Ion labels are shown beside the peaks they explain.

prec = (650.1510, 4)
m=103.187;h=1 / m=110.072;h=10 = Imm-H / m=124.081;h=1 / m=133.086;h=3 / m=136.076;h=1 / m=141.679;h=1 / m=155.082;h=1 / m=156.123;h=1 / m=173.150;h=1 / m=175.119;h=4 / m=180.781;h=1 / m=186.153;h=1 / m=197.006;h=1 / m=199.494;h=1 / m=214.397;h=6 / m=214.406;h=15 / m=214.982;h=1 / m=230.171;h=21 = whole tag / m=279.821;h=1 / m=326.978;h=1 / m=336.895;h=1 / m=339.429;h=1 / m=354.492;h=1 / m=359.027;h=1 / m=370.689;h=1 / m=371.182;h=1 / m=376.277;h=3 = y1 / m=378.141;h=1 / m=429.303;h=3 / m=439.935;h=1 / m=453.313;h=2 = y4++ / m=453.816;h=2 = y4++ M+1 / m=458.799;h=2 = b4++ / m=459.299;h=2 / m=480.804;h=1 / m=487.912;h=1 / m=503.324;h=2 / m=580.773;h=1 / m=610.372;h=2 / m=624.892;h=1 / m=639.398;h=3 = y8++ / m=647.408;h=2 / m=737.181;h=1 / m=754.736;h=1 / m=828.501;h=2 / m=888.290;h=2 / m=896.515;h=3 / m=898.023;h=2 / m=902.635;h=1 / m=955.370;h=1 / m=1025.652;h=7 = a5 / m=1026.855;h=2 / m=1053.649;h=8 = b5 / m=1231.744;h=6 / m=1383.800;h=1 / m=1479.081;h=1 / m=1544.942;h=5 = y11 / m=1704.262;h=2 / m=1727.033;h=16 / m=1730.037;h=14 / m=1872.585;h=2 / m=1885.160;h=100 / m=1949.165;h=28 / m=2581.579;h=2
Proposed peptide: [TMT6plex]-IK[TMT6plex]SEHPGLSIGDTAK[TMT6plex]K[TMT6plex]
Confidence: 90%
Runners-up: nothing close
Monoisotopic mass: 2596.5724 Da; Matched intensity: 20%; Backbone bonds with an ion: 5 of 15; From protein: High mobility group protein B2 (HMGB2, P26583); Organism: Homo sapiens; Measured neutral mass: 2596.575 Da; Stretches of unproven order: I1-E4, P6-L8, S9-D12, T13-K15

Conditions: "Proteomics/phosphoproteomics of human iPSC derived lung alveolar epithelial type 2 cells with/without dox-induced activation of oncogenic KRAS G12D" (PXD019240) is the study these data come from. Organism(s): Homo sapiens. The sample: strain: iPSC line with NKX2-1 GFP and SFTPC tdTomato reporters; material: iPSC-derived alveolar epithelial type 2 cells; genotype: doxycycline-inducible KRAS G12D in AAVS1; extract: whole proteome; tmt mix: doxycycline vs vehicle. The protein sample was treated with trypsin for digestion. Instrument: Q Exactive HF-X. Multiply charged fragments may be listed at their singly charged m/z, since the data were charge-deconvoluted.